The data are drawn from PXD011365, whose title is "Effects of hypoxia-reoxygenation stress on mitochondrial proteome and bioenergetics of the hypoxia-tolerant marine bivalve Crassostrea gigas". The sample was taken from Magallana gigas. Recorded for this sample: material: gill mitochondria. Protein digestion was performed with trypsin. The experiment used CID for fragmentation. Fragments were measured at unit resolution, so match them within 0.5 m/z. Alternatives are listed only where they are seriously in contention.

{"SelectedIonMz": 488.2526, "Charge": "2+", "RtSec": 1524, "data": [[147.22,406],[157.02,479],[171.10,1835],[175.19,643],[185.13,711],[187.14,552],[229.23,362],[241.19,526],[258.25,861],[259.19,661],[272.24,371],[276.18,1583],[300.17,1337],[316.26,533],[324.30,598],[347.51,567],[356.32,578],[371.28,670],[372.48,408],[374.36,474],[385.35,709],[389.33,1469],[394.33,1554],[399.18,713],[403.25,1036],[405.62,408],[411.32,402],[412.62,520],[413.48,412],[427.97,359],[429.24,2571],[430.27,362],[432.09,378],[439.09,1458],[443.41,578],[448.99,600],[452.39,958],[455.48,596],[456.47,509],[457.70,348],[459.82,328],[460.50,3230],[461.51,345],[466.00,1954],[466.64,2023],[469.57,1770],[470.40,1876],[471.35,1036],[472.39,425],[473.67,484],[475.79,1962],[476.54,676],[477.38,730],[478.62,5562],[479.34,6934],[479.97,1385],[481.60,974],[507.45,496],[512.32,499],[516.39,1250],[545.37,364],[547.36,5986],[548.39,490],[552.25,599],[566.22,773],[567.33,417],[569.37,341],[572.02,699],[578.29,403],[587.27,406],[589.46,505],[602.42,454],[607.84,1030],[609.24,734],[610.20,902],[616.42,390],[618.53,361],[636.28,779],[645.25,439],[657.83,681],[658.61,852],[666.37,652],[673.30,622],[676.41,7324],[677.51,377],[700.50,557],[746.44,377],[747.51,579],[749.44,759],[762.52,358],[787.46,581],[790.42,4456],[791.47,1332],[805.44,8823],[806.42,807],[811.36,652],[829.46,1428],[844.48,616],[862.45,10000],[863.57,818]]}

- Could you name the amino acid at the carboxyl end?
  Residue: lysine (K).

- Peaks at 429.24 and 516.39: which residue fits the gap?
  For a gap of 87.15, the match is serine (S), with residue mass 87.03.

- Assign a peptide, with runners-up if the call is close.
  LGEESALEK - very high

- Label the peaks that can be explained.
  862.45 y8
805.44 y7
676.41 y6
479.34 precursor-H2O^2
547.36 y5
460.50 y4
429.24 b4
171.10 b2
276.18 y2
389.33 y3
829.46 b8
300.17 b3
516.39 b5
403.25 y7^2
258.25 y2-H2O
863.57 y8 M+1
806.42 y7 M+1
371.28 y3-H2O
844.48 y8-H2O
787.46 y7-H2O
548.39 y5 M+1
587.27 b6
147.22 y1
411.32 b4-H2O
677.51 y6 M+1
272.24 a3
430.27 b4 M+1
461.51 y4 M+1
569.37 b6-H2O

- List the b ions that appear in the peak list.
  b2, b3, b4, b5, b6 and b8.